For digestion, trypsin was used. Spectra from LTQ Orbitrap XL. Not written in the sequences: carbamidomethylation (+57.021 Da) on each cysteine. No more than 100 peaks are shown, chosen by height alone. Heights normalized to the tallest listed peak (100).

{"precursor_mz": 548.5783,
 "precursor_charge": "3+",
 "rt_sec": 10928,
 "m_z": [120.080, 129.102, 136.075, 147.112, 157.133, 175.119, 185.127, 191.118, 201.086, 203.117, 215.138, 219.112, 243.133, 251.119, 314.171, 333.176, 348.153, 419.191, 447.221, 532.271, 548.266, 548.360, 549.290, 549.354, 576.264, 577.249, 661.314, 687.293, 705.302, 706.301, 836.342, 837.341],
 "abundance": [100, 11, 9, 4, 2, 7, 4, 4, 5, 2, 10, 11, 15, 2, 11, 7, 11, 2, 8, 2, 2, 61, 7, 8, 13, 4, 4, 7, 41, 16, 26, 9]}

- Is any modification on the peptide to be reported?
  Nope.

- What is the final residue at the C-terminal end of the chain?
  K, lysine.

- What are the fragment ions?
  147.11 -> y1 | 333.18 -> y3 | 447.22 -> y4 | 576.26 -> y5 | 705.30 -> y6 | 836.34 -> y7 | 243.13 -> b2 | 314.17 -> b3 | 532.27 -> b5 | 661.31 -> b6 | 129.10 -> y1-H2O | 687.29 -> y6-H2O | 215.14 -> a2 | 191.12 -> AF-CO internal | 201.09 -> EA internal | 219.11 -> AF internal | 348.15 -> EAF internal | 419.19 -> EAFA internal | 120.08 -> imm(F) | 706.30 -> y6 isotope | 837.34 -> y7 isotope

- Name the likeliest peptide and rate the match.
  LEAFAEFMEENGEK [almost certain, 99%]

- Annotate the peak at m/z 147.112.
  What appears at m/z 147.112 is y1, namely the last residue (K), charge 1+.

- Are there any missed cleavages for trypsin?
  No.